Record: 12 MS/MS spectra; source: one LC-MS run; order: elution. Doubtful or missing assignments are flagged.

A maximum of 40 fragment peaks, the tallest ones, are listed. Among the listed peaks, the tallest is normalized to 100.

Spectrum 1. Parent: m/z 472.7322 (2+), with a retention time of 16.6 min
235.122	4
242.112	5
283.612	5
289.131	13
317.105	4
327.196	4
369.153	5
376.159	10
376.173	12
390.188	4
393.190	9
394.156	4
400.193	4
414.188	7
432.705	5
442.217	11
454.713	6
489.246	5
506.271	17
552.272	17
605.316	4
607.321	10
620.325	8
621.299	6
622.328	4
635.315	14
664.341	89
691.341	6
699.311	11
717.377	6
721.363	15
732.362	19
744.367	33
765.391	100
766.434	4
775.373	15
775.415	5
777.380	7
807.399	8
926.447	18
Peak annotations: 393.190 y3 +SMR | 506.271 y4 +L | 621.299 y5 +D | 807.399 y7 +SV | 552.272 b5 | 289.131 y2-NH3 | 376.159 y3-NH3 | 489.246 y4-NH3
Top candidate: HSVDLSMR (85%)
Modifications: none

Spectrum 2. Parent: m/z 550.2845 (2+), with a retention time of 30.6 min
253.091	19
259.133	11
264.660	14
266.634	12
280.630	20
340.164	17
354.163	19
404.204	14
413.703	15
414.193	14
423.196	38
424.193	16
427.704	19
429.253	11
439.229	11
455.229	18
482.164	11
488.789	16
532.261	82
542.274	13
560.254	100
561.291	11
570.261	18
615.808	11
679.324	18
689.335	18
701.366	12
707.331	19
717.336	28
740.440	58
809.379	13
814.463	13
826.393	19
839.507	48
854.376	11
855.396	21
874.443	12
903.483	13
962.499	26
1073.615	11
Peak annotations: 962.499 y8 | 253.091 b2 +HD | 423.196 b4 +LG | 560.254 b5 +H | 280.630 b5++ | 707.331 b6 +F | 354.163 b6++ | 854.376 b7 +F | 427.704 b7++ | 532.261 a5 | 679.324 a6 | 826.393 a7
Top candidate: HDLGHFFVK (70%)

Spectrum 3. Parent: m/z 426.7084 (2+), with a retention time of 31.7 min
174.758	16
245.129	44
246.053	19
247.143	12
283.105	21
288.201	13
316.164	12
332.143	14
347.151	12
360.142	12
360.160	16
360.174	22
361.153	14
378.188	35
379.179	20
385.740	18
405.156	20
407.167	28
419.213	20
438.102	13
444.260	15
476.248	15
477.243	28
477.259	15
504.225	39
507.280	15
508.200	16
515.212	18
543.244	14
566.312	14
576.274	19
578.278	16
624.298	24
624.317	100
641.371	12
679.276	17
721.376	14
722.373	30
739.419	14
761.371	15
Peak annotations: 477.243 y4 | 624.317 y5 +F | 721.376 y6 +P | 361.153 y3-NH3
Top candidate: MPFVC(+57.02)AK (70%)

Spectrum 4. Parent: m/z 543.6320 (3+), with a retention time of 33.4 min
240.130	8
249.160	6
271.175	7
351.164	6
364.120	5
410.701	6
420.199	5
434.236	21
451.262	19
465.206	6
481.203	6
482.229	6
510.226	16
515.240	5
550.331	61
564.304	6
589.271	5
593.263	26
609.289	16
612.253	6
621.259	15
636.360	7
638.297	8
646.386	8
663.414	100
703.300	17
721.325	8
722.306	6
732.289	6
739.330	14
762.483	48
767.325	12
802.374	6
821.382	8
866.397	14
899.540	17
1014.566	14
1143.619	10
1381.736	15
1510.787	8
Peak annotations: 451.262 y3 +YIR | 550.331 y4 +V | 663.414 y5 +L | 762.483 y6 +V | 899.540 y7 +H | 1014.566 y8 +D | 636.360 y10++ +KE | 866.397 b7 | 271.175 y2-NH3 | 434.236 y3-NH3 | 646.386 y5-NH3 | 1510.787 y12-H2O | 481.203 int. EDHV | 510.226 int. KEDH | 515.240 int. EQKE
Top candidate: VEQKEDHVLVYIR picked at isotope +1 (90%)
Modifications: none

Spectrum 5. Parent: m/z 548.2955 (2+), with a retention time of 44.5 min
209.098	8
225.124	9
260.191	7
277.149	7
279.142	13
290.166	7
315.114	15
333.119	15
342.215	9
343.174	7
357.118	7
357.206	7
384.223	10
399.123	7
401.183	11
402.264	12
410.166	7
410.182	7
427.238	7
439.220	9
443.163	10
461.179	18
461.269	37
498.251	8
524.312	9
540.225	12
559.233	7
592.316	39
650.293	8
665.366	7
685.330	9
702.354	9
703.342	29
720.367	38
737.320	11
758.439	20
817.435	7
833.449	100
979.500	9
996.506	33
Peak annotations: 461.269 y4 | 592.316 y5 +M | 720.367 y6 +Q | 833.449 y7 +L | 996.506 y8 +Y | 702.354 y6-H2O | 703.342 y6-NH3 | 333.119 int. MNS | 461.179 int. QMNS
Top candidate: VYLQMNSLK (98%)
Modifications: none

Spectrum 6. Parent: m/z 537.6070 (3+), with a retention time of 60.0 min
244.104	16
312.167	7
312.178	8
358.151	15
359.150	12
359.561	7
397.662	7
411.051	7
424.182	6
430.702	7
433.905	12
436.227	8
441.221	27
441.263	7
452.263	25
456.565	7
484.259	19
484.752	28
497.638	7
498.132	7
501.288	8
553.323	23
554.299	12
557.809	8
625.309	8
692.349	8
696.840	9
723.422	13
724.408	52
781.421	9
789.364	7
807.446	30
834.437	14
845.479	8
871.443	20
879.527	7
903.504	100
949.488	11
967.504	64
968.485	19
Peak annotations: nothing assigned
Top candidate: not identified

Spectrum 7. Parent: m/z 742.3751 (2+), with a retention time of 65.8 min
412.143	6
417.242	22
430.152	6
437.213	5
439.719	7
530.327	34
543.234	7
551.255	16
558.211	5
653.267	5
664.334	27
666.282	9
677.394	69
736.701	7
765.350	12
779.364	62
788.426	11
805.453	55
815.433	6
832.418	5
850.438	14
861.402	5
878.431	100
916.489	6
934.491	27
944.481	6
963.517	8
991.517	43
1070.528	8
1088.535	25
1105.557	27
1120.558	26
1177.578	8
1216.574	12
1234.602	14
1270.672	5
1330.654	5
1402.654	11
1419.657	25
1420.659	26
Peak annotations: nothing assigned
Top candidate: none found

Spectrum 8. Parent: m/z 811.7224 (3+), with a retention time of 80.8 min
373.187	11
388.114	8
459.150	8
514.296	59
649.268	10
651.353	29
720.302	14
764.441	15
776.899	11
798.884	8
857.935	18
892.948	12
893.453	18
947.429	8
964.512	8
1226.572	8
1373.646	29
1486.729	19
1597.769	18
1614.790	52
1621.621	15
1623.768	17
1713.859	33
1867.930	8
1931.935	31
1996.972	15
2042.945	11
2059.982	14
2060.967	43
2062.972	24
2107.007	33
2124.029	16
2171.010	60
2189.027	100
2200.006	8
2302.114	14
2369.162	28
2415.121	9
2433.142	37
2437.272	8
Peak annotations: 514.296 y4 | 651.353 y5 +H | 764.441 y6 +L | 964.512 y8 +EA | 1226.572 y10 +M(+15.99)D | 1373.646 y11 +F | 1486.729 y12 +L | 1614.790 y13 +Q | 1713.859 y14 +V | 892.948 y15++ +A | 1931.935 y16 +M(+15.99) | 2060.967 y17 +E | 2189.027 y18 +Q | 2302.114 y19 +I | 373.187 b3 +MIQ | 649.268 b5 +EM(+15.99) | 720.302 b6 +A | 947.429 b8 +VQ | 1597.769 y13-NH3 | 798.884 y13-H2O++ | 1867.930 y16-CH4SO | 1996.972 y17-CH4SO | 2042.945 y17-H2O | 2171.010 y18-H2O | 2433.142 p | 893.453 y15++ 13C
Top candidate: MIQEM(+15.99)AVQLFM(+15.99)DEALHPELR (98%)
Modifications: oxidation on M5 and oxidation on M11

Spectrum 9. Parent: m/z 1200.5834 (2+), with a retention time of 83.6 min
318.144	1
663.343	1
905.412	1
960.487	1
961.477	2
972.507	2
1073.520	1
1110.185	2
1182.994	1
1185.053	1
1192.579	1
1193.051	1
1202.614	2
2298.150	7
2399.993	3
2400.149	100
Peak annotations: 960.487 y18++ | 318.144 b3 +YPG | 905.412 b8 | 2400.149 p
Top candidate: YPGYNPNVDPSIANVFATAAYR (60%)

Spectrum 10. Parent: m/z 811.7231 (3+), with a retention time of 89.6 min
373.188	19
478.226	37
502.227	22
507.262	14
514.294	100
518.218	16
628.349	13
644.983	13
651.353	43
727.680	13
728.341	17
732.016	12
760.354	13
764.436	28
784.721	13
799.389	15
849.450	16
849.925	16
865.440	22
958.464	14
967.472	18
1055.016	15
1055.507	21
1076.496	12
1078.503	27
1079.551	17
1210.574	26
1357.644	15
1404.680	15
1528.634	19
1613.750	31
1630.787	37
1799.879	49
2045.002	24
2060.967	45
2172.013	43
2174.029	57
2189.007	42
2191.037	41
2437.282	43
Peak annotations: 514.294 y4 | 651.353 y5 +H | 764.436 y6 +L | 1079.551 y9 +DEA | 1210.574 y10 +M | 1357.644 y11 +F | 958.464 y16++ | 518.218 b4 | 1076.496 b9 | 1078.503 y18-NH3++
Top candidate: M(+15.99)IQEM(+15.99)AVQLFMDEALHPELR (90%)
Modifications: oxidation on M1 and oxidation on M5

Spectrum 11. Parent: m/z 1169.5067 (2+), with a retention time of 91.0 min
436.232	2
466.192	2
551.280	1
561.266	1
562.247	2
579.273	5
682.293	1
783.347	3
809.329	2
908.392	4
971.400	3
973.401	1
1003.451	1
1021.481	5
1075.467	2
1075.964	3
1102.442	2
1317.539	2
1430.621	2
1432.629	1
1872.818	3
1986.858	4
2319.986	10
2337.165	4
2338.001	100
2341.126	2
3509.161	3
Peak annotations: 436.232 y4 | 682.293 y6 +DM | 783.347 y7 +T | 971.400 y9 +GM | 1102.442 y10 +M | 1872.818 y17 | 1986.858 y18 +N | 1075.467 y19++ +Y | 466.192 b4 | 579.273 b5 +L | 561.266 b5-H2O | 562.247 b5-NH3 | 551.280 a5 | 2338.001 p | 1075.964 y19++ 13C
Top candidate: TSYNLNDVLSEMGMTDMFGGR (90%)
Modifications: none

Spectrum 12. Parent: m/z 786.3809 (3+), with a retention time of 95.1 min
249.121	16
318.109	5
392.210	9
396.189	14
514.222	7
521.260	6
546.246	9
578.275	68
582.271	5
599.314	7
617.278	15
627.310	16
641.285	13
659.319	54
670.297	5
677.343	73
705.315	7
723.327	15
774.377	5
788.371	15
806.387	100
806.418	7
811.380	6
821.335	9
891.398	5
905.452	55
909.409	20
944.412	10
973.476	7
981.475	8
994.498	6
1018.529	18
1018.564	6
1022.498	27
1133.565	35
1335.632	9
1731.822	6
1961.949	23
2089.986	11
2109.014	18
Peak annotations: 981.475 y9 | 641.285 y12++ +GQD | 905.452 y17++ | 396.189 b7++ | 1133.565 b11 | 723.327 b14-H2O++
Top candidate: MTESVSRLTAGQDSPEHGEIGR (55%)

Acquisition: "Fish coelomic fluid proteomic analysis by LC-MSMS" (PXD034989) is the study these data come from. The study characterises the proteome of rainbow trout coelomic fluid and looks for proteins that explain why salmonid eggs stay viable after ovulation. Coelomic fluid from three salmonid species was compared with ovarian fluid from non-salmonid fishes. Rainbow trout coelomic fluid was also fractionated by gel filtration and anion exchange, and the fractions that preserved egg viability were analysed. Enzyme used for proteolysis: trypsin. The mass spectrometer was timsTOF Pro.